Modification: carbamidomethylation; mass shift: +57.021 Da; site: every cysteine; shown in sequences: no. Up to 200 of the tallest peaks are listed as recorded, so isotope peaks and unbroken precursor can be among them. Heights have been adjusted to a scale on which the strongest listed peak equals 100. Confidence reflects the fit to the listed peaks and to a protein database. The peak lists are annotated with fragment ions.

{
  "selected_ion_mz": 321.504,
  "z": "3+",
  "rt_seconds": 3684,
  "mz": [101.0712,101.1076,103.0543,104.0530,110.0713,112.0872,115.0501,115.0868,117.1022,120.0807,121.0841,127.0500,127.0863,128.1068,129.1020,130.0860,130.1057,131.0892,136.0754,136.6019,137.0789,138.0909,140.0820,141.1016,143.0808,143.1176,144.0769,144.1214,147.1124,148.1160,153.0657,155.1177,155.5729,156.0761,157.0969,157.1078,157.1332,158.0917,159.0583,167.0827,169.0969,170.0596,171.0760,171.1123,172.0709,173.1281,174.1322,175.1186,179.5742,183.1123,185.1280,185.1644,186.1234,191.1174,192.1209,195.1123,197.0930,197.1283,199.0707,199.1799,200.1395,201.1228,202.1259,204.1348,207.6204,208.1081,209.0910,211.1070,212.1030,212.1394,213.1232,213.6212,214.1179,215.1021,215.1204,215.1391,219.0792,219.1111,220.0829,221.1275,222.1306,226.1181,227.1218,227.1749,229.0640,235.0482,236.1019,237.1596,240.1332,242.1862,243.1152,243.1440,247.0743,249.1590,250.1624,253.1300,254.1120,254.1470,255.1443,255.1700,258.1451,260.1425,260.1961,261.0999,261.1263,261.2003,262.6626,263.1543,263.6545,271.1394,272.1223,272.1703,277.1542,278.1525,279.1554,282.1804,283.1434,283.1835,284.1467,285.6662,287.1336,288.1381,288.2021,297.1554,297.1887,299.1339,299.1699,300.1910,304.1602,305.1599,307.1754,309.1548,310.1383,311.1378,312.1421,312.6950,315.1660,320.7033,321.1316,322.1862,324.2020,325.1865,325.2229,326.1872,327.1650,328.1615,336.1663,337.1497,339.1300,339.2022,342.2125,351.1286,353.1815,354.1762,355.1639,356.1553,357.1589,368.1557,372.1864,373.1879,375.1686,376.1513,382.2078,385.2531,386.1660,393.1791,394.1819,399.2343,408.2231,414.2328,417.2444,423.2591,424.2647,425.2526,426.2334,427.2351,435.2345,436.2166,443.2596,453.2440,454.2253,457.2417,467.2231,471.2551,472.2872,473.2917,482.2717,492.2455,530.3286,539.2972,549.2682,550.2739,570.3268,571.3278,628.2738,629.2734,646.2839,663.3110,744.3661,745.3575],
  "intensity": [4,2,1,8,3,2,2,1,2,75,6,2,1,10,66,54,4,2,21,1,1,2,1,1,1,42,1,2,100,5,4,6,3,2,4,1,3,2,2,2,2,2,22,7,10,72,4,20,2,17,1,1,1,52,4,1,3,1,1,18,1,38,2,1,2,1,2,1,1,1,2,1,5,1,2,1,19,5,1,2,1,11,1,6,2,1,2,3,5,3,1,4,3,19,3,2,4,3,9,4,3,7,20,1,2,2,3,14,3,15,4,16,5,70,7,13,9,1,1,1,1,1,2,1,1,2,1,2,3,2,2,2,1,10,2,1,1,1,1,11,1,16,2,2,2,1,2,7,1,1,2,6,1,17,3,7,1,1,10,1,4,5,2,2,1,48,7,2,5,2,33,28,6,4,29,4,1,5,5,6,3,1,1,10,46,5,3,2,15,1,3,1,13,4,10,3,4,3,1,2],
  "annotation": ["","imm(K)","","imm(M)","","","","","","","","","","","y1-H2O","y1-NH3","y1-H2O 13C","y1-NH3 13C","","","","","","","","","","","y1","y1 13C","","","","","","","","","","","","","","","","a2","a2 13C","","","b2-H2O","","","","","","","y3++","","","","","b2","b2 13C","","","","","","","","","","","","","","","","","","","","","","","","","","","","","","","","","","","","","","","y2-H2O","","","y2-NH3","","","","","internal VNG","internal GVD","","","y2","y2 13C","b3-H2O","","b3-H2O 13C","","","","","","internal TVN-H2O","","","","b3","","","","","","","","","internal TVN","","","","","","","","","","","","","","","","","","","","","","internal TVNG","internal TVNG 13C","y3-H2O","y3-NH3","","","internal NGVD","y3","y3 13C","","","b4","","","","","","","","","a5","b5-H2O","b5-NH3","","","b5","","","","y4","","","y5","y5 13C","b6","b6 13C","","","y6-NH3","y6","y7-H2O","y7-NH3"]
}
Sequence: VTVNGVDMK
How sure: high, 99%
Close rivals: none in contention
Modified residues: none | Formula: C40H71N11O14S | Matched intensity: 42% | Species: Homo sapiens

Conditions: The sample material stems from Homo sapiens. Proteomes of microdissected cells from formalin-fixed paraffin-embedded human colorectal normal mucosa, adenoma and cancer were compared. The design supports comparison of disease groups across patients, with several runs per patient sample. Recorded for this sample: material: colorectal tissue, microdissected cells (FFPE); clinical group: normal mucosa. The protease here was trypsin. Frag. method: HCD.